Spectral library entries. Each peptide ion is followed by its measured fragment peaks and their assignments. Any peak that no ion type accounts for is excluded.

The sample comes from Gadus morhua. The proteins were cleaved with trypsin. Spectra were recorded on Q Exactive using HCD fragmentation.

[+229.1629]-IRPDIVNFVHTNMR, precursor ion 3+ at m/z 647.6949
110.072(759) = imm(H),
120.081(569) = imm(F),
158.092(74) = y(1)-NH3,
175.119(295) = y(1),
213.087(66) = PD internal,
230.170(981) = tag ion,
239.114(65) = HT internal,
329.658(83) = y(5)++,
343.254(91) = b(1),
356.221(1000) = b(4)++,
412.762(79) = b(5)++,
462.297(77) = b(6)++,
482.329(120) = b(2)-NH3,
519.319(357) = b(7)++,
521.250(252) = y(4),
592.853(230) = b(8)++,
642.022(93) = precursor-NH3+++,
642.386(143) = b(9)++,
658.309(471) = y(5),
694.409(247) = b(4)-NH3,
711.437(148) = b(4),
757.377(224) = y(6),
807.493(134) = b(5)-NH3,
904.446(127) = y(7),
1018.488(163) = y(8),
1037.631(169) = b(7),
1117.557(66) = y(9),
1156.704(94) = a(8),
1184.699(86) = b(8),
1230.640(137) = y(10),
1255.772(88) = a(9),
1283.767(87) = b(9)
Estimated confidence: firm